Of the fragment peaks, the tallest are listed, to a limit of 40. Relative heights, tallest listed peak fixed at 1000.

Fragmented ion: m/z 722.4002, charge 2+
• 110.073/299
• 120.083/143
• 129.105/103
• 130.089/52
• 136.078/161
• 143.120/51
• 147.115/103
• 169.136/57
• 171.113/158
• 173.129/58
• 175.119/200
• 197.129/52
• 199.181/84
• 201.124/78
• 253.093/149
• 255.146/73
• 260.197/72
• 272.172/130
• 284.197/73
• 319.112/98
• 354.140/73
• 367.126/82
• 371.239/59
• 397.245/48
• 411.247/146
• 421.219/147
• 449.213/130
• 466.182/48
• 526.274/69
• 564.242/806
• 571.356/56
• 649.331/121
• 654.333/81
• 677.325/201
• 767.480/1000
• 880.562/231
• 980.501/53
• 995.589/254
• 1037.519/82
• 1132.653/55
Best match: [Gln->pyro-Glu]-QVTHDIPVTVVPR - 99%
Calculated monoisotopic mass: 1442.7882 Da; Precursor error: -1.6 ppm; Measured neutral mass: 1442.786 Da
Peak annotations:
• 110.073/299 imm H
• 120.083/143 none
• 129.105/103 none
• 130.089/52 none
• 136.078/161 none
• 143.120/51 none
• 147.115/103 none
• 169.136/57 none
• 171.113/158 none
• 173.129/58 int VT-CO
• 175.119/200 y1
• 197.129/52 int PV
• 199.181/84 none
• 201.124/78 int VT
• 253.093/149 int HD
• 255.146/73 y2-NH3
• 260.197/72 none
• 272.172/130 y2
• 284.197/73 none
• 319.112/98 none
• 354.140/73 int THD
• 367.126/82 none
• 371.239/59 y3
• 397.245/48 int PVTV
• 411.247/146 none
• 421.219/147 a4
• 449.213/130 b4
• 466.182/48 none
• 526.274/69 none
• 564.242/806 b5
• 571.356/56 y5
• 649.331/121 a6
• 654.333/81 none
• 677.325/201 b6
• 767.480/1000 y7
• 880.562/231 y8
• 980.501/53 none
• 995.589/254 y9
• 1037.519/82 none
• 1132.653/55 y10

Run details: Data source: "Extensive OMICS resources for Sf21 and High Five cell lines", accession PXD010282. Species listed for the study: Spodoptera frugiperda and Trichoplusia ni. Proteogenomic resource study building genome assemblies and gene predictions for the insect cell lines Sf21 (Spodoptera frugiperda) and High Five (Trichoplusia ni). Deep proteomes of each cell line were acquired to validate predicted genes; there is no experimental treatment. Experimental condition: strain: Sf21; material: cells; extract: tryptic peptides, high pH reversed-phase prefractionated; method: MaxQuant Andromeda peak list, HCD FTMS. The peptides result from digestion with trypsin. Fragment peaks have been charge-reduced to 1+ wherever their charge could be determined.